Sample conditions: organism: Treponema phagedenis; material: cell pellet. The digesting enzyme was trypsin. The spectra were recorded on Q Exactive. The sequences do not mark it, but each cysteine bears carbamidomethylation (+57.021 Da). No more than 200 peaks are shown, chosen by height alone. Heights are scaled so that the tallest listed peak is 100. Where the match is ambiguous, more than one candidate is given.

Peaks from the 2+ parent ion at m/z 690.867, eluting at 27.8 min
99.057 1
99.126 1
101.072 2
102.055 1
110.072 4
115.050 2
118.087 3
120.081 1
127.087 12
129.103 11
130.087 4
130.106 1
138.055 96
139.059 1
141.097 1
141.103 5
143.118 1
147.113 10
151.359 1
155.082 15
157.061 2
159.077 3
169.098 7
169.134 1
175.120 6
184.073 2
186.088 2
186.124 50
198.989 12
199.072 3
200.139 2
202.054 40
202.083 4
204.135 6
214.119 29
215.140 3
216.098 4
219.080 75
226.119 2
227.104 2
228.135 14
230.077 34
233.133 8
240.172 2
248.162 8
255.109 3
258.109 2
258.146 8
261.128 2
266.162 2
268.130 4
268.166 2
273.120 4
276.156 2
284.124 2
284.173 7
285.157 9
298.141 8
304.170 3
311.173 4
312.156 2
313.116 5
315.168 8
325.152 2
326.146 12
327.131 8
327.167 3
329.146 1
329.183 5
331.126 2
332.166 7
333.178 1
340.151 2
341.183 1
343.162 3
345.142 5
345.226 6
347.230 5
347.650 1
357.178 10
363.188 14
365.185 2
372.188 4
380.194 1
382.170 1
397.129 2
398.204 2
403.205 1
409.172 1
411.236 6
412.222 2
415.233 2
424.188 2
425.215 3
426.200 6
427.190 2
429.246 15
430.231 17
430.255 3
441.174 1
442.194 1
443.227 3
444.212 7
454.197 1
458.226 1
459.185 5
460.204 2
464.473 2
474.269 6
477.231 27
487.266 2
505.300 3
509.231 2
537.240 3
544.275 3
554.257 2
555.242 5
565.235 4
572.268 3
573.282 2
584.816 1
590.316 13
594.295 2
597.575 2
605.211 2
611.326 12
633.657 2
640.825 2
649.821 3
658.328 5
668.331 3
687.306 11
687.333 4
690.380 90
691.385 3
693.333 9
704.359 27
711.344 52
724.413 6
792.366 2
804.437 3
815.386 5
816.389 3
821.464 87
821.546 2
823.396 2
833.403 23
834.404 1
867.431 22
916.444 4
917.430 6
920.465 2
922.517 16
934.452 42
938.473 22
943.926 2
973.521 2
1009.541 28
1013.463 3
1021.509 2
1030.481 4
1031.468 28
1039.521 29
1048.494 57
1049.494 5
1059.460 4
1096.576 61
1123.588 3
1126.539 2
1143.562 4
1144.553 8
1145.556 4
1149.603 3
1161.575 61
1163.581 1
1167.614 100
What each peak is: 175.120 y1, 345.226 y3, 474.269 y4, 611.326 y5, 724.413 y6, 821.464 y7, 411.236 y7++, 922.517 y8, 1009.541 y9, 1096.576 y10, 1167.614 y11, 214.119 b2, 285.157 b3, 372.188 b4, 594.295 y5-NH3, 804.437 y7-NH3, 1149.603 y11-H2O, 268.130 b3-NH3, 442.194 b5-NH3, 186.124 a2, 258.146 internal VAS, 380.194 internal LHE, 102.055 imm E, 110.072 imm H
Possible peptides: {"NVASSTPLHEAVR": 0.99}
Elemental formula: C58H97N19O20
Intensity explained: 26%
Neutral mass: 1379.719 Da
Order not fixed by the main ion series: N1-V2, A11-V12
Looks chimeric with: AM(+15.99)INTENLNSEK, charge 2, m/z 690.33; its peaks: 147.113 y1, 219.080 b2, 276.156 y2, 332.166 b3, 363.188 y3, 477.231 y4, 590.316 y5, 704.359 y6, 833.403 y7, 934.452 y8, 1048.494 y9, 1161.575 y10